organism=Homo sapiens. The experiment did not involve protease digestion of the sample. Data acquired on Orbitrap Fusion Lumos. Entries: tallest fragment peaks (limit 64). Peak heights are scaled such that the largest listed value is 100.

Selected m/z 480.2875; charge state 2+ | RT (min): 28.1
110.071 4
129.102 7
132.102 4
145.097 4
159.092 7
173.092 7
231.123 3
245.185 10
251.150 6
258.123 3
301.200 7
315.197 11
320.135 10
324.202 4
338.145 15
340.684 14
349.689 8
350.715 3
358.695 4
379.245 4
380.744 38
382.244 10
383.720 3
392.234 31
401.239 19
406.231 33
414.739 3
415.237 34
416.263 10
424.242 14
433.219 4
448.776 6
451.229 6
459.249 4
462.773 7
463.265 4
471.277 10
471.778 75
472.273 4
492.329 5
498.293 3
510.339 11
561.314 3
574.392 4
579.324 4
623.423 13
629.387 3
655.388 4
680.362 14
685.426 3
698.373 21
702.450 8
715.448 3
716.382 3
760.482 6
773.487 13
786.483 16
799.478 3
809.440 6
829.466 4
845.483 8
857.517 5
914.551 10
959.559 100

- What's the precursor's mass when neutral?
  By the relation M = (m/z − 1.00728) × 2, M is 958.560 Da.

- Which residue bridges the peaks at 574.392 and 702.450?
  The interval measures 128.058 and matches glutamine (Q), residue mass 128.059.

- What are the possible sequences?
  WAQVKKSL (very likely, 95%)

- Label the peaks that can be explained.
  - 132.10: y1
- 159.09: Imm-W
- 258.12: b2
- 414.74: b7++
- 471.28: p-H2O++
- 471.78: p-NH3++
- 574.39: y5
- 685.43: y6-NH3
- 702.45: y6
- 773.49: y7
Likely interfering peptide: EAHIKHLL, 2+, precursor 480.79. Ions: y2 245.19, b3 338.15, y3 382.24, b4 451.23, y4 510.34, b5 579.32, y5 623.42, b6 716.38, y6 760.48, b7 829.47